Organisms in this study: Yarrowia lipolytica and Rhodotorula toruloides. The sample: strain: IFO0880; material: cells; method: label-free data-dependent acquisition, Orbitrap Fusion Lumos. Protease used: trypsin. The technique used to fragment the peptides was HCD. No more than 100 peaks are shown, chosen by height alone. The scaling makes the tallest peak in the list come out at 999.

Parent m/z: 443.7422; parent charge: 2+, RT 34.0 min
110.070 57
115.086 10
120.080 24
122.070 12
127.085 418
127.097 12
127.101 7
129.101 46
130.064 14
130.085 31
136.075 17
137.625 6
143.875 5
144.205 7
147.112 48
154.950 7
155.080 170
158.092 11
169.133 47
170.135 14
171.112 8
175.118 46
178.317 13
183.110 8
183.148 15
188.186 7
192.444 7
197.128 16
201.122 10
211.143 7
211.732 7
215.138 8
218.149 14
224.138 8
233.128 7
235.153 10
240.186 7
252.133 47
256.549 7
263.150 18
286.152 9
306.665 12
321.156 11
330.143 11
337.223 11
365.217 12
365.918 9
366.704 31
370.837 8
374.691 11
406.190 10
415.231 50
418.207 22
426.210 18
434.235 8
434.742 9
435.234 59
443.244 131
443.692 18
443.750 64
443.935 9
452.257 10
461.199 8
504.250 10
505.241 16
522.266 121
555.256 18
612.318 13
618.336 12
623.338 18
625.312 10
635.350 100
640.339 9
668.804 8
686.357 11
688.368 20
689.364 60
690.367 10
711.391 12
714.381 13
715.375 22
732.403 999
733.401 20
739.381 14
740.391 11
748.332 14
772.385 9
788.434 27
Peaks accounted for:
127.085  a2
136.075  imm. Y
155.080  b2
158.092  y1-17
175.118  y1
183.148  PL-28 internal
201.122  LS internal
211.143  PL internal
224.138  a3
252.133  b3
321.156  y2-17
337.223  a4
365.217  b4
366.704  y6^2
415.231  y7^2
418.207  y3-17
434.235  b5-18
435.234  y3
504.250  y4-18
505.241  y4-17
522.266  y4
635.350  y5
715.375  y6-17
732.403  y6
733.401  y6+i
Possible peptides:
  GPPLSPYR (secure, 99%)
Modifications: none; Theoretical neutral mass: 885.4709 Da; Precursor error: -1.1 ppm; Explained intensity: 67%; Bonds covered: 6 of 7; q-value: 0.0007; Observed mass: 885.470 Da